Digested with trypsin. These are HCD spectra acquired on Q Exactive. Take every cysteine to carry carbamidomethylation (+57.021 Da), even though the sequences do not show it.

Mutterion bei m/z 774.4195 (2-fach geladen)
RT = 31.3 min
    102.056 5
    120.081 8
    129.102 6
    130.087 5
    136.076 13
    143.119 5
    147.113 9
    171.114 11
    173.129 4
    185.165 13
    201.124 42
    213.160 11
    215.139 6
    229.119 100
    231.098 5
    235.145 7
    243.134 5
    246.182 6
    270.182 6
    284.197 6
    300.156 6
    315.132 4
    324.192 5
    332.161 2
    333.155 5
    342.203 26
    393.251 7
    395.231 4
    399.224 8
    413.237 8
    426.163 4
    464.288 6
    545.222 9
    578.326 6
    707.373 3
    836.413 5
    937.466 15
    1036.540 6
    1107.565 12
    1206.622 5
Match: VEIVAVTEENAFVK
Assignment confidence: 99%
Calculated monoisotopic mass: 1546.8243 Da; Error: +0.1 ppm; Measured neutral mass: 1546.824 Da; Residues whose order the peaks leave open: V1-E2
Assignments: 229.119 [b2], 201.124 [a2], 342.203 [b3], 937.466 [y8], 185.165 [int. IV-28], 1107.565 [y10], 171.114 [int. VA], 213.160 [int. IV], 147.113 [y1], 120.081 [Imm-F], 393.251 [y3], 1036.540 [y9], 129.102 [y1-18], 270.182 [int. VAV], 578.326 [y5], 464.288 [y4], 215.139 [int. EI-28], 246.182 [y2], 284.197 [int. IVA], 143.119 [int. VA-28], 102.056 [Imm-E], 243.134 [int. EI], 836.413 [y7], 333.155 [int. NAF], 324.192 [b3-18], 231.098 [int. TE], 130.087 [y1-17], 315.132 [int. ENA], 707.373 [y6]